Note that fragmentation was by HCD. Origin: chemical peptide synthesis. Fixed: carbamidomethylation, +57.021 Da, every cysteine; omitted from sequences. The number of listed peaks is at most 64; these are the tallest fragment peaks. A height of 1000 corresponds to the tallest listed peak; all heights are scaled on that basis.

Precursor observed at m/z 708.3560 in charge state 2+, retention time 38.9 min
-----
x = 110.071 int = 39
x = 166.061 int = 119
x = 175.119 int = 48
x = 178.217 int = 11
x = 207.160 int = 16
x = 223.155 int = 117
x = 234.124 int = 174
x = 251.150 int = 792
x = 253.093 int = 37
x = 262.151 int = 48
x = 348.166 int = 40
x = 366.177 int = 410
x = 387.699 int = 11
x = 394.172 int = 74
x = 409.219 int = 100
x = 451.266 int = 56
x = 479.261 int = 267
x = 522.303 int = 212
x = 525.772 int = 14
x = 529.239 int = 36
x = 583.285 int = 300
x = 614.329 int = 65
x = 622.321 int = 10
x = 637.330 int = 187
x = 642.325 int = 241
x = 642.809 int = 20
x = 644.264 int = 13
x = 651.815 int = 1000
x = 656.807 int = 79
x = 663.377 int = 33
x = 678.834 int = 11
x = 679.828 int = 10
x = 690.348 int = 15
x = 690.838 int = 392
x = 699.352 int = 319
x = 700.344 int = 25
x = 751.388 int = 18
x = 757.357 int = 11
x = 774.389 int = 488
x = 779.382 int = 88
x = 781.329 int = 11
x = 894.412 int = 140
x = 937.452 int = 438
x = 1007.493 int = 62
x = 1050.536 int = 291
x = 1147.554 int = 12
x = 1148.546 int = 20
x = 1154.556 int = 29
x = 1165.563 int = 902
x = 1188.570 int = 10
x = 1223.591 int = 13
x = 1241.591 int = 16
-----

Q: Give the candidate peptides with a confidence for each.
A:
1. LHDLYHDIFSR [99%]

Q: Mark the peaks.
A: 110.07 = immonium H, 175.12 = y1, 223.16 = a2, 251.15 = b2, 253.09 = int HD, 262.15 = y2, 348.17 = b3-H2O, 366.18 = b3, 387.70 = y6(2+), 409.22 = y3, 451.27 = a4, 479.26 = b4, 522.30 = y4, 525.77 = y8(2+), 529.24 = int HDLY, 583.29 = y9(2+), 614.33 = a5, 637.33 = y5, 642.33 = b5, 642.81 = y10-H2O(2+), 651.82 = y10(2+), 699.35 = precursor-H2O(2+), 751.39 = a6, 757.36 = y6-NH3, 774.39 = y6, 779.38 = b6, 894.41 = b7, 937.45 = y7, 1007.49 = b8, 1050.54 = y8, 1147.55 = y9-H2O, 1148.55 = y9-NH3, 1154.56 = b9, 1165.56 = y9, 1223.59 = b10-H2O, 1241.59 = b10

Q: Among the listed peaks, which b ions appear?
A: b2, b3, b4, b5, b6, b7, b8, b9 and b10.